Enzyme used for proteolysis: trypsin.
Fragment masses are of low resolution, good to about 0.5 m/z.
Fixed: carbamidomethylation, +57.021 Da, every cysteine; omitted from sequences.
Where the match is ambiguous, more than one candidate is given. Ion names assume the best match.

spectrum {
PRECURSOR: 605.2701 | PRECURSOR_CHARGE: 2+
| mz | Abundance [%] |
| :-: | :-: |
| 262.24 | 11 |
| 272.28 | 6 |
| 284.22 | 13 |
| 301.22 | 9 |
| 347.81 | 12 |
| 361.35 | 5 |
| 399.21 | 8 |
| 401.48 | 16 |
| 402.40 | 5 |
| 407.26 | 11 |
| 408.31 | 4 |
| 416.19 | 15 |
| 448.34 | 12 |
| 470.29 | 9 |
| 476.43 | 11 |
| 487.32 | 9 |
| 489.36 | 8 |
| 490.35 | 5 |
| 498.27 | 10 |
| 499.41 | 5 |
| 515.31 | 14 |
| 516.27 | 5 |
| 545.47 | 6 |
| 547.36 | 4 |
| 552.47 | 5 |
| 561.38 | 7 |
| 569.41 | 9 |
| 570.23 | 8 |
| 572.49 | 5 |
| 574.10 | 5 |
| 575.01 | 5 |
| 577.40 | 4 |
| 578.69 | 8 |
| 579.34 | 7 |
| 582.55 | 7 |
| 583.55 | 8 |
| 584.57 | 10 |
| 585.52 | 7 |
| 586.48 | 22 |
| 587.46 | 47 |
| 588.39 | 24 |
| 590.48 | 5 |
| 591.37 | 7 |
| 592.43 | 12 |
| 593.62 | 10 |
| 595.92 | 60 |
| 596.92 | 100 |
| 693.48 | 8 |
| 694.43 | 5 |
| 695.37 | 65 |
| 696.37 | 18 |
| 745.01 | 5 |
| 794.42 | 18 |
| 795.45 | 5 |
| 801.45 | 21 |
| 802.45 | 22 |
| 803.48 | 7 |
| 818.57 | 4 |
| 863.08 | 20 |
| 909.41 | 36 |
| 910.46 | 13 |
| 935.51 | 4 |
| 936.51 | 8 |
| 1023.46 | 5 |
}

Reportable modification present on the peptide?
None.

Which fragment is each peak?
[(262.24, "y2"), (361.35, "y3"), (448.34, "y4"), (695.37, "y6"), (794.42, "y7"), (909.41, "y8"), (1023.46, "y9"), (301.22, "b2"), (416.19, "b3"), (515.31, "b4"), (591.37, "y5-NH3"), (284.22, "b2-NH3"), (399.21, "b3-NH3"), (498.27, "b4-NH3"), (487.32, "a4"), (595.92, "prec-H2O²⁺"), (516.27, "b4 iso1"), (696.37, "y6 iso1"), (795.45, "y7 iso1"), (910.46, "y8 iso1")]

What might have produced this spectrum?
WNDVSCSVSR
Reliability: 0.99

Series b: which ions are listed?
b2, b3 and b4.